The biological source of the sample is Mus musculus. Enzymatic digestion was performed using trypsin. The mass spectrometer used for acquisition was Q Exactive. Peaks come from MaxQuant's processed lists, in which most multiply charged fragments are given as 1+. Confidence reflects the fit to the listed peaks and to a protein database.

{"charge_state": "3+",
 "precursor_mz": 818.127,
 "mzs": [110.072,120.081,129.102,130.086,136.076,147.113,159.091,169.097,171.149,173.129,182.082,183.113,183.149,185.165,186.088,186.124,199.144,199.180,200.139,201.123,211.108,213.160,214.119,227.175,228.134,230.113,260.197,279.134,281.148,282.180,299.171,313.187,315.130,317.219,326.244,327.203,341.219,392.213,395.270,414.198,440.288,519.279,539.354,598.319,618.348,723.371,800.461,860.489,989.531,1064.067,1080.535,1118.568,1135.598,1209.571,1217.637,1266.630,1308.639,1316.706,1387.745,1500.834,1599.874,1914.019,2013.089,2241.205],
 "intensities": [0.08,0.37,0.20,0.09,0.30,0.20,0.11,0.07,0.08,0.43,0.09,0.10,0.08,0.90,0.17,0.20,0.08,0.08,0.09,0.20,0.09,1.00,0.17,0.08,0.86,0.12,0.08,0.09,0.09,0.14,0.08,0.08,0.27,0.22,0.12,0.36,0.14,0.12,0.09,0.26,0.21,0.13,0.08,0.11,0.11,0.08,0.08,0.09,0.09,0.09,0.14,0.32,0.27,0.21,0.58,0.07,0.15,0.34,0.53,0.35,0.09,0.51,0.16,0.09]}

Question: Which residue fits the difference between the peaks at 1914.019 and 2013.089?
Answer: The step is 99.070; valine (V) has residue mass 99.068 and matches it.

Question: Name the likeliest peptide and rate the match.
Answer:
* VLLNVGQEVIAVVEENKVSN(+0.98)GLK, almost certain

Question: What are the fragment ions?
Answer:
147.113 → y1 +K
260.197 → y2 +L
317.219 → y3 +G
519.279 → y5 +SN(+0.98)
618.348 → y6 +V
860.489 → y8 +NK
989.531 → y9 +E
1118.568 → y10 +E
1217.637 → y11 +V
1316.706 → y12 +V
1387.745 → y13 +A
1500.834 → y14 +I
1914.019 → y18
2013.089 → y19 +V
1064.067 → y20^2+ +N
213.160 → b2 +VL
326.244 → b3 +L
440.288 → b4 +N
539.354 → b5 +V
129.102 → y1-18
130.086 → y1-17
185.165 → a2
171.149 → VV-28 internal
186.088 → GQ internal
186.124 → NV-28 internal
199.144 → VV internal
199.180 → LL-28 internal
200.139 → LN-28 internal
214.119 → NV internal
227.175 → LL internal
228.134 → LN internal
315.130 → GQE internal
327.203 → LNV internal
341.219 → LLN internal
414.198 → VGQE internal

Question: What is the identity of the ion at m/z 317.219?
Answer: The peak at m/z 317.219 comes from y3, that is, the last 3 residues (GLK), charge 1+.

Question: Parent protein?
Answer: RNA helicase Mov10l1 (Mov10l1, Q99MV5), residues 17 to 39; number of other genes with the same peptide: 1.

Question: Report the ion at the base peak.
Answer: The peak at m/z 213.160 is assigned to b2, which represents the first 2 residues (VL), charge 1+.

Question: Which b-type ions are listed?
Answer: b2, b3, b4 and b5.